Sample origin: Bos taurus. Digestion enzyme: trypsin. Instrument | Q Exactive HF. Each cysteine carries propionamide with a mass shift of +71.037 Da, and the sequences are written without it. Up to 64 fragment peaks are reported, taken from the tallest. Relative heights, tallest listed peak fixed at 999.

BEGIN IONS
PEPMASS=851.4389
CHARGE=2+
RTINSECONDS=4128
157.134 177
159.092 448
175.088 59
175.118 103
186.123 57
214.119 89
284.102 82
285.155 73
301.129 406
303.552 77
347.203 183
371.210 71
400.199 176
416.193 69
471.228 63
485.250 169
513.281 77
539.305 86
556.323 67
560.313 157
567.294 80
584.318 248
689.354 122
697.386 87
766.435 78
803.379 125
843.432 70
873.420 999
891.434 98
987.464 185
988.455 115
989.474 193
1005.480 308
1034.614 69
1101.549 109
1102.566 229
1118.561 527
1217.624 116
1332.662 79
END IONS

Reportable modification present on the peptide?
Yes. Reportable: oxidation on W8.

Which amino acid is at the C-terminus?
Arginine (R)

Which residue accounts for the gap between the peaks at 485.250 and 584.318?
It works out to 99.068, which fits valine (V) (residue mass 99.068).

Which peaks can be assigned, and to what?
{"a2": 157.134, "imm(W)": 159.092, "y1": 175.118, "int NV-CO": 186.123, "int NV": 214.119, "int WN": 301.129, "y3": 347.203, "b3": 371.210, "int WNV": 400.199, "b4": 485.250, "int IWNV": 513.281, "a5": 556.323, "y5": 560.313, "b5-NH3": 567.294, "b5": 584.318, "y6": 689.354, "y7-H2O": 873.420, "y7": 891.434, "y8-H2O": 987.464, "y8-NH3": 988.455, "y8": 1005.480, "y9": 1118.561, "y10": 1217.624}

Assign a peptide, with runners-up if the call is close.
AIWNVINW(+15.99)ENVTAR
Probability: 90%
Alternative assignments: none

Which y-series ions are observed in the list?
y1, y3, y5, y6, y7, y8, y9 and y10.

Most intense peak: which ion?
m/z 873.420 is assigned as y7-H2O, that is, the last 7 residues (WENVTAR), charge 1+ after loss of water.